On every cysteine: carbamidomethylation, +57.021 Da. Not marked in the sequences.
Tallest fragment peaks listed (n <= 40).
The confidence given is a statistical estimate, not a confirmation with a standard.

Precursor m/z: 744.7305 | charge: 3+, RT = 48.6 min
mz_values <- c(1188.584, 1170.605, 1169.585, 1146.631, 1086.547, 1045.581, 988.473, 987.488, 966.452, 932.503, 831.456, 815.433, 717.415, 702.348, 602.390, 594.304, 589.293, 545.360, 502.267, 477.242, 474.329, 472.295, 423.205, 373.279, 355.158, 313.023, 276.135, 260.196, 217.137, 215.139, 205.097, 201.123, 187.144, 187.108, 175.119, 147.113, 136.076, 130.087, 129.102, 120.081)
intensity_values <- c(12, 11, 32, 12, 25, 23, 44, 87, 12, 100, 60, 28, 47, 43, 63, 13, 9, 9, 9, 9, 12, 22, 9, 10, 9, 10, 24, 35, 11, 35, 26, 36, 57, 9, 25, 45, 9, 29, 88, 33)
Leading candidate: KMLVDDIGDVTITNDGATILK
Probability correct: 99%
Mods: none
Calculated monoisotopic mass: 2231.1719 Da
Error: -1.0 ppm
Source protein: T-complex protein 1 subunit alpha (TCP1, P17987)
Position in protein: 43-63
Measured neutral mass: 2231.170 Da
Marked peaks: y1 (147.113) | y2 (260.196) | y3 (373.279) | y3^2 (187.144) | y4 (474.329) | y5 (545.360) | y6 (602.390) | y7 (717.415) | y8 (831.456) | y9 (932.503) | y10 (1045.581) | y11 (1146.631) | b4 (472.295) | b6 (702.348) | b7 (815.433) | b9 (987.488) | b10 (1086.547) | b11^2 (594.304) | y1-18 (129.102) | y1-17 (130.087) | b11-18 (1169.585) | internal-VT (201.123) | internal-TI (215.139)

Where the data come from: Material from Homo sapiens was analysed. The method of fragmentation was HCD.